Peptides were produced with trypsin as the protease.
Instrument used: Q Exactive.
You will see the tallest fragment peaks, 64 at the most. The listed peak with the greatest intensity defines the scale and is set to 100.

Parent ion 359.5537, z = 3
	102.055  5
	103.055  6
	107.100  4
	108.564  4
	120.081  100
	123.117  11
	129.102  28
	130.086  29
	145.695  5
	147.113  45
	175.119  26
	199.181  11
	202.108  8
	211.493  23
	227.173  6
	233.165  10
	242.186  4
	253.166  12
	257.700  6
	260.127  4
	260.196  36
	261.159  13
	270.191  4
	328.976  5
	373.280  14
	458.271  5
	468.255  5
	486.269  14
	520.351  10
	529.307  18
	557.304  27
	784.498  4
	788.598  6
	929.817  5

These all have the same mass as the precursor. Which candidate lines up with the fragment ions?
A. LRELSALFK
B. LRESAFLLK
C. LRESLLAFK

Answer: B (LRESAFLLK).

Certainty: 99%
Marked peaks:
102.055  immonium E
120.081  immonium F
129.102  y1-H2O
130.086  y1-NH3
147.113  y1
199.181  int LL-CO
227.173  int LL
233.165  int FL-CO
242.186  y2-H2O
253.166  b2-NH3
260.196  y2
261.159  int FL
270.191  b2
373.280  y3
458.271  a4
468.255  b4-H2O
486.269  b4
520.351  y4
529.307  a5
557.304  b5